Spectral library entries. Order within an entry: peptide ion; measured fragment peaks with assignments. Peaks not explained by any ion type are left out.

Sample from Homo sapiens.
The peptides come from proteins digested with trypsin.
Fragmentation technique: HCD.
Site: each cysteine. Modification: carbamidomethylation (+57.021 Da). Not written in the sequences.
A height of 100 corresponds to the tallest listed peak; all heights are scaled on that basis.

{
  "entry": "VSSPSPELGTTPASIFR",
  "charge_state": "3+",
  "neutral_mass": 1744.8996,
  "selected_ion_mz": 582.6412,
  "moz": [690.393, 345.700, 522.304, 593.344, 949.511, 256.129, 169.097, 227.103, 791.442, 185.092, 635.842, 931.500, 187.108, 159.113, 340.187, 411.188, 684.320, 892.490, 157.097, 175.120, 1044.582, 1062.588, 199.108, 937.461, 673.370, 644.846, 435.272, 322.188, 524.269, 314.135, 396.228, 1270.679, 336.696, 727.880, 458.224, 666.309, 440.212, 387.218],
  "h": [100, 30, 23, 19, 15, 12, 12, 11, 11, 10, 8, 8, 8, 7, 7, 6, 6, 6, 6, 4, 4, 4, 4, 4, 4, 4, 4, 3, 3, 3, 3, 3, 3, 2, 2, 2, 2, 2],
  "label": ["y6", "y6++", "y4", "y5", "y9", "b3-H2O", "b2-H2O", "int PE", "y7", "int SP", "y12-H2O++", "y9-H2O", "b2", "a2", "int PEL", "int PSPE", "b7", "y8", "int SP-CO", "y1", "y10-H2O", "y10", "int TP", "b10-H2O", "y6-NH3", "y12++", "y3", "y2", "int PSPEL", "int SPE", "y7++", "y12-H2O", "y6-H2O++", "y14-H2O++", "b5", "b7-H2O", "b5-H2O", "y7-H2O++"]
}
How sure: very strong, 99%